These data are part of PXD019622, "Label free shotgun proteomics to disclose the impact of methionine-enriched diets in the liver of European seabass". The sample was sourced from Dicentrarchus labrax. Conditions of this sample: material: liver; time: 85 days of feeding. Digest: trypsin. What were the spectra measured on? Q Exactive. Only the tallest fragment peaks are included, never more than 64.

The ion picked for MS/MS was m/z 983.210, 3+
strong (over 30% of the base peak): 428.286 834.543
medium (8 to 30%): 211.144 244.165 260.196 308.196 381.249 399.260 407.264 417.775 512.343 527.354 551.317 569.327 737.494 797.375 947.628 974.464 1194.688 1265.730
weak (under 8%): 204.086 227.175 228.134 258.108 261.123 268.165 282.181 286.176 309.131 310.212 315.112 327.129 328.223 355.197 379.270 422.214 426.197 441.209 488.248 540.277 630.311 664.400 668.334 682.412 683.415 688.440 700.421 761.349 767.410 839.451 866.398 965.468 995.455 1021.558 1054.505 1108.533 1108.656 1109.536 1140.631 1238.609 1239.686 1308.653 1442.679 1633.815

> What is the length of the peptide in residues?
28 residues.

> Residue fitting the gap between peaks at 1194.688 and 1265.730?
The interval measures 71.042 and matches alanine (A), residue mass 71.037.

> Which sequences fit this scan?
LITALSTPSQQVQESVASC(cam)LPPLVPAIK, probability 0.99

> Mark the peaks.
m/z 834.543: y8
m/z 428.286: y4
m/z 407.264: internal PPLV
m/z 399.260: b4
m/z 1194.688: y11
m/z 308.196: internal LPP
m/z 737.494: y7
m/z 512.343: b5
m/z 381.249: b4-H2O
m/z 1265.730: y12
m/z 947.628: y9
m/z 527.354: y5
m/z 211.144: internal LP
m/z 260.196: y2
m/z 417.775: y8^2
m/z 1140.631: b11
m/z 282.181: internal PAI
m/z 540.277: internal PSQQV
m/z 441.209: internal PSQQ
m/z 227.175: b2
m/z 286.176: internal ITA
m/z 682.412: b7-H2O
m/z 1239.686: b12
m/z 268.165: internal VPA
m/z 258.108: internal QE
m/z 668.334: internal PSQQVQ
m/z 310.212: b3-H2O
m/z 328.223: b3
m/z 700.421: b7
m/z 228.134: internal QV